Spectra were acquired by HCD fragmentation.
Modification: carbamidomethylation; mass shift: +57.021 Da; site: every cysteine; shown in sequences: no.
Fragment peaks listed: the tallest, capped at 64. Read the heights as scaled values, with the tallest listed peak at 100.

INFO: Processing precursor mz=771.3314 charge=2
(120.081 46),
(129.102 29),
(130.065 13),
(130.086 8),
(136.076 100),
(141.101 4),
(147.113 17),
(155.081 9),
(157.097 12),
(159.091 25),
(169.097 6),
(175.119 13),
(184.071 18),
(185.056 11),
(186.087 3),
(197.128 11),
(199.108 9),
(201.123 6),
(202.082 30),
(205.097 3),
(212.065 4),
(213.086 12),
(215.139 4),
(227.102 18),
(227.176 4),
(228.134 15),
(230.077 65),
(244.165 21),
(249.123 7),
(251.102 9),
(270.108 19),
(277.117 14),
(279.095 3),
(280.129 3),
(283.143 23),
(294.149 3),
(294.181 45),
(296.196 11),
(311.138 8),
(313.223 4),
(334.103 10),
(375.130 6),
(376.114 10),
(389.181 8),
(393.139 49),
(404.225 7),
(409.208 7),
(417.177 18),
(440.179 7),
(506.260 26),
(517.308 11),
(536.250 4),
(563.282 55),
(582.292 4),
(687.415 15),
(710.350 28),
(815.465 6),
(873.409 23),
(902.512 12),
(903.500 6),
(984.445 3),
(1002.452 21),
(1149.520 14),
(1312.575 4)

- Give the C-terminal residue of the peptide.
  That is lysine (K).

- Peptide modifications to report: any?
  No modification to report.

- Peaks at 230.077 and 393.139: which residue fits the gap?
  A difference of 163.062 is observed; it matches tyrosine (Y), residue mass 163.063.

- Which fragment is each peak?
  y1 (147.11), y2 (294.18), y3 (409.21), y4 (506.26), y5 (563.28), y6 (710.35), y7 (873.41), y8 (1002.45), y9 (1149.52), y10 (1312.58), b2 (230.08), b3 (393.14), y1-H2O (129.10), y1-NH3 (130.09), y8-H2O (984.45), b2-H2O (212.07), b3-H2O (375.13), b3-NH3 (376.11), a2 (202.08), internal-GP (155.08), internal-FG (205.10), internal-PD (213.09), internal-FE-CO (249.12), internal-DY-CO (251.10), internal-GPD (270.11), internal-FE (277.12), internal-DY (279.10), internal-YF-CO (283.14), internal-YF (311.14), internal-FGPD (417.18), internal-YFE (440.18), imm(F) (120.08), imm(Y) (136.08)

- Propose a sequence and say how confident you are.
  NDYFEYFGPDFK
Certainty: 99%
Also possible: -

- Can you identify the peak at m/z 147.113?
  The peak at m/z 147.113 belongs to y1, i.e. the last residue (K), charge 1+.

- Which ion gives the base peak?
  m/z 136.076 = imm(Y); the immonium ion of tyrosine.

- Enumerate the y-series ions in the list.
  y1, y2, y3, y4, y5, y6, y7, y8, y9 and y10.

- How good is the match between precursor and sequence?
  Calculated m/z 771.3328 implies an error of -1.8 ppm.